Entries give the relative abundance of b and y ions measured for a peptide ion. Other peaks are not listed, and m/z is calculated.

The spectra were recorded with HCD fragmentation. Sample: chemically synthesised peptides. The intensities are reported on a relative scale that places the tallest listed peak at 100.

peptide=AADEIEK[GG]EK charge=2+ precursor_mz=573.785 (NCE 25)
143.081 [28%] [b(2)]
147.113 [46%] [y(1)]
258.108 [30%] [b(3)]
276.155 [7%] [y(2)]
387.151 [32%] [b(4)]
500.235 [20%] [b(5)]
502.748 [60%] [y(7)^2]
518.293 [27%] [y(3)]
538.267 [21%] [y(8)^2]
647.336 [100%] [y(4)]
760.420 [61%] [y(5)]
889.463 [34%] [y(6)]
1000.458 [17%] [b(8)]
1004.490 [88%] [y(7)]

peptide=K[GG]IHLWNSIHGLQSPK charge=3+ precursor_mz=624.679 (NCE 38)
147.113 [90%] [y(1)]
244.166 [100%] [y(2)]
331.198 [29%] [y(3)]
356.229 [13%] [b(2)]
383.714 [40%] [y(7)^2]
453.751 [11%] [b(6)^2]
459.256 [11%] [y(4)]
493.288 [18%] [b(3)]
606.372 [20%] [b(4)]
622.338 [18%] [b(9)^2]
629.362 [73%] [y(6)]
650.849 [13%] [b(10)^2]
766.421 [73%] [y(7)]
792.452 [16%] [b(5)]
906.494 [16%] [b(6)]
993.526 [17%] [b(7)]
1080.580 [11%] [y(10)]
1266.659 [19%] [y(11)]

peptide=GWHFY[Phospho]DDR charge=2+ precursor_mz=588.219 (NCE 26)
175.119 [9%] [y(1)]
244.108 [4%] [b(2)]
290.146 [28%] [y(2)]
381.167 [20%] [b(3)]
405.173 [1%] [y(3)]
466.669 [100%] [y(6)^2]
528.235 [3%] [b(4)]
559.708 [4%] [y(7)^2]
648.203 [9%] [y(4)]
771.265 [1%] [b(5)]
795.271 [35%] [y(5)]
886.292 [17%] [b(6)]
932.330 [12%] [y(6)]
1001.319 [5%] [b(7)]

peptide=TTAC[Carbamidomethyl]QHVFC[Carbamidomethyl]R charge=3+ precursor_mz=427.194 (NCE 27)
203.103 [15%] [b(2)]
335.150 [6%] [y(2)]
359.676 [9%] [y(5)^2]
423.706 [4%] [y(6)^2]
482.218 [31%] [y(3)]
503.721 [34%] [y(7)^2]
539.240 [100%] [y(8)^2]
581.286 [25%] [y(4)]
589.763 [41%] [y(9)^2]
718.345 [22%] [y(5)]
846.404 [11%] [y(6)]
1006.435 [2%] [y(7)]

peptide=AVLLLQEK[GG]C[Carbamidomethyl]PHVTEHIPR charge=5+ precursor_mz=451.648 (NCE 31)
171.113 [79%] [b(2)]
175.119 [37%] [y(1)]
261.661 [8%] [y(4)^2]
272.172 [100%] [y(2)]
284.197 [35%] [b(3)]
326.182 [10%] [y(5)^2]
330.182 [7%] [y(8)^3]
376.706 [7%] [y(6)^2]
385.256 [34%] [y(3)]
397.281 [11%] [b(4)]
426.240 [19%] [y(7)^2]
494.770 [41%] [y(8)^2]
496.589 [12%] [y(11)^3]
522.315 [36%] [y(4)]
539.604 [10%] [y(12)^3]
543.296 [70%] [y(9)^2]
582.290 [45%] [y(13)^3]
619.984 [56%] [y(14)^3]
623.311 [52%] [y(10)^2]
651.357 [28%] [y(5)]
657.679 [10%] [y(15)^3]
744.380 [48%] [y(11)^2]
752.405 [94%] [y(6)]
808.902 [98%] [y(12)^2]
851.473 [36%] [y(7)]
872.931 [30%] [y(13)^2]
1085.585 [32%] [y(9)]
1245.616 [8%] [y(10)]

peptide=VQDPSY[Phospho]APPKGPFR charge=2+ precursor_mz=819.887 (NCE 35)
175.119 [10%] [y(1)]
228.134 [14%] [b(2)]
343.161 [11%] [b(3)]
399.735 [11%] [y(7)^2]
476.262 [30%] [y(4)]
600.284 [6%] [y(10)^2]
648.810 [68%] [y(11)^2]
701.409 [18%] [y(6)]
798.462 [100%] [y(7)]
869.499 [33%] [y(8)]
1112.529 [11%] [y(9)]
1199.561 [12%] [y(10)]
1296.614 [39%] [y(11)]
1411.641 [14%] [y(12)]

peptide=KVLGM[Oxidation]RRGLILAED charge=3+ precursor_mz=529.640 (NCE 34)
134.045 [100%] [y(1)]
228.171 [3%] [b(2)]
263.087 [6%] [y(2)]
334.124 [2%] [y(3)]
447.209 [1%] [y(4)]
570.855 [13%] [b(10)^2]
623.832 [2%] [y(11)^2]
627.397 [27%] [b(11)^2]
662.916 [47%] [b(12)^2]
680.374 [16%] [y(12)^2]
727.437 [21%] [b(13)^2]
729.909 [13%] [y(13)^2]
730.398 [10%] [y(7)]

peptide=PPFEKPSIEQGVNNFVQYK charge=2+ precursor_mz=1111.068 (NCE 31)
147.113 [6%] [y(1)]
195.113 [7%] [b(2)]
310.176 [26%] [y(2)]
342.181 [16%] [b(3)]
438.235 [30%] [y(3)]
471.224 [40%] [b(4)]
537.303 [23%] [y(4)]
599.319 [100%] [b(5)]
605.809 [3%] [b(11)^2]
655.343 [3%] [b(12)^2]
684.372 [10%] [y(5)]
696.372 [3%] [b(6)]
712.364 [9%] [b(13)^2]
763.386 [2%] [y(13)^2]
769.386 [21%] [b(14)^2]
783.404 [3%] [b(7)]
798.414 [8%] [y(6)]
811.912 [4%] [y(14)^2]
842.920 [20%] [b(15)^2]
875.960 [4%] [y(15)^2]
892.454 [7%] [b(16)^2]
896.488 [11%] [b(8)]
912.457 [12%] [y(7)]
940.481 [3%] [y(16)^2]
956.484 [8%] [b(17)^2]
1011.526 [2%] [y(8)]
1014.015 [2%] [y(17)^2]
1025.530 [13%] [b(9)]
1038.015 [3%] [b(18)^2]
1062.542 [13%] [y(18)^2]
1068.547 [9%] [y(9)]
1153.589 [9%] [b(10)]
1196.606 [5%] [y(10)]
1210.610 [3%] [b(11)]
1309.679 [12%] [b(12)]
1325.648 [8%] [y(11)]
1423.722 [5%] [b(13)]
1438.733 [1%] [y(12)]
1525.765 [3%] [y(13)]
1537.765 [4%] [b(14)]
1622.817 [35%] [y(14)]
1684.833 [6%] [b(15)]
1750.912 [4%] [y(15)]
1783.901 [8%] [b(16)]
1879.955 [1%] [y(16)]
1911.960 [2%] [b(17)]

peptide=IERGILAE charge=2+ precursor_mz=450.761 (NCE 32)
148.060 [100%] [y(1)]
219.098 [56%] [y(2)]
243.134 [2%] [b(2)]
285.174 [2%] [b(5)^2]
332.182 [1%] [y(3)]
399.235 [8%] [b(3)]
456.257 [12%] [b(4)]
569.341 [65%] [b(5)]
658.388 [8%] [y(6)]
682.425 [84%] [b(6)]
753.462 [49%] [b(7)]
787.431 [10%] [y(7)]

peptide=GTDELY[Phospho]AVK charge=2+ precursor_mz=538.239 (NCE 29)
147.113 [23%] [y(1)]
159.076 [28%] [b(2)]
246.181 [9%] [y(2)]
274.103 [10%] [b(3)]
317.218 [17%] [y(3)]
337.170 [4%] [y(5)^2]
403.146 [8%] [b(4)]
459.204 [6%] [y(7)^2]
509.728 [5%] [y(8)^2]
516.230 [1%] [b(5)]
560.248 [69%] [y(4)]
673.332 [69%] [y(5)]
802.375 [22%] [y(6)]
830.297 [2%] [b(7)]
917.402 [100%] [y(7)]

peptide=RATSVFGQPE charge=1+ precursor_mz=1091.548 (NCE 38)
148.060 [11%] [y(1)]
228.146 [12%] [b(2)]
245.113 [100%] [y(2)]
329.193 [8%] [b(3)]
416.225 [19%] [b(4)]
515.294 [11%] [b(5)]
662.362 [8%] [b(6)]
719.383 [87%] [b(7)]
847.442 [19%] [b(8)]
944.495 [9%] [b(9)]